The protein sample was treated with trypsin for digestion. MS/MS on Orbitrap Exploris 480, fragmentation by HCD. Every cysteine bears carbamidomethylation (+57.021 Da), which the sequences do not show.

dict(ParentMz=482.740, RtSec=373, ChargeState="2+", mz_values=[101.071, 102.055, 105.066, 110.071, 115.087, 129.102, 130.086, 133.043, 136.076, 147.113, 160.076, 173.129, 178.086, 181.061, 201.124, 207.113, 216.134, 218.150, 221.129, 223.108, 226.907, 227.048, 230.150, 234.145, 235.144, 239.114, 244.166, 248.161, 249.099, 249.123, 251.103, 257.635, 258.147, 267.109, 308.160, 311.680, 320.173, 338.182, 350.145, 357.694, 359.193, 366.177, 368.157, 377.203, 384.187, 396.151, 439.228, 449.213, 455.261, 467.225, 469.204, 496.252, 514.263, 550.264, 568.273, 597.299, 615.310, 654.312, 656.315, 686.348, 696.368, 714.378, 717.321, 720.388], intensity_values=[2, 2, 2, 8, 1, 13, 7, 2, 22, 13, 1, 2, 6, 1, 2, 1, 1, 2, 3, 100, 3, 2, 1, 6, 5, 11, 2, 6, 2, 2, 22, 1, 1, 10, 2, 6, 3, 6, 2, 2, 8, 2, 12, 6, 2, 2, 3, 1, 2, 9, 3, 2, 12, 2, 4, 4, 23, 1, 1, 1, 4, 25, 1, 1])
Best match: SYVTHETK
P(correct): 0.99
Mods: none
Calculated mass: 963.4662 Da
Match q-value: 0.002
Cleavage: one end was not made by the enzyme
Residues whose order the peaks leave open: none
Annotated peaks: 147.113 y1 +K, 248.161 y2 +T, 377.203 y3 +E, 514.263 y4 +H, 257.635 y4(2+), 615.310 y5 +T, 308.160 y5(2+), 714.378 y6 +V, 357.694 y6(2+), 439.228 y7(2+) +Y, 251.103 b2 +SY, 717.321 b6, 129.102 y1-H2O, 130.086 y1-NH3, 230.150 y2-H2O, 359.193 y3-H2O, 496.252 y4-H2O, 249.123 y4-NH3(2+), 597.299 y5-H2O, 696.368 y6-H2O, 223.108 a2, 173.129 int. VT-CO, 201.124 int. VT, 239.114 int. TH, 249.099 int. HE-H2O, 267.109 int. HE, 320.173 int. VTH-H2O, 338.182 int. VTH, 350.145 int. THE-H2O, 368.157 int. THE, 467.225 int. VTHE, 469.204 int. THET, 102.055 imm. E, 110.071 imm. H, 136.076 imm. Y